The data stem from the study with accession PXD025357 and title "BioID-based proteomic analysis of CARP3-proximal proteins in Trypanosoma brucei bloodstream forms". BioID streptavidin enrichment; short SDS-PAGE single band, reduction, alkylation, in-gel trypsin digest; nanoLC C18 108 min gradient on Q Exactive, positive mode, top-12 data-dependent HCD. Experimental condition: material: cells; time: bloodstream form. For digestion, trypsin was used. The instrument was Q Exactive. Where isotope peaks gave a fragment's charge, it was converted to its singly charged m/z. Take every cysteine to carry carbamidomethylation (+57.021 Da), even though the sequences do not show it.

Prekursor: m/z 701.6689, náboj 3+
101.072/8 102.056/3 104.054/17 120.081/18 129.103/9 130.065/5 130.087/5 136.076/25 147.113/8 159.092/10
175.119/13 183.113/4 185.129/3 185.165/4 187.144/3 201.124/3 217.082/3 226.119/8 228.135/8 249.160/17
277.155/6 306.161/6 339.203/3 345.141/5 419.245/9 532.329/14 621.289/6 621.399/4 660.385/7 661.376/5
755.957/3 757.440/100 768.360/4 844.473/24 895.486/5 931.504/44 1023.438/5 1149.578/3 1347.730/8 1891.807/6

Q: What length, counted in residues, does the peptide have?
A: 18 amino acid residues.

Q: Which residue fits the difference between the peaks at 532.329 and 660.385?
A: Observed difference: 128.056. Matching residue: glutamine (Q). Residue mass: 128.059.

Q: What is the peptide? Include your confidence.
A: IYSEQFADSMSSPQIIMR
Est. probability: 0.99
Other contenders: none found

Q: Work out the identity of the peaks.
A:
y6 757.440
y8 931.504
Imm-Y 136.076
y7 844.473
Imm-F 120.081
Imm-M 104.054
a2 249.160
y4 532.329
y1 175.119
y3 419.245
internal PQ 226.119
Imm-Q 101.072
y5 660.385
b2 277.155
y2 306.161
b5 621.289
internal SEQ 345.141
b9-H2O 1023.438
b6 768.360
internal PQI 339.203
internal SE 217.082
y10 1149.578
Imm-E 102.056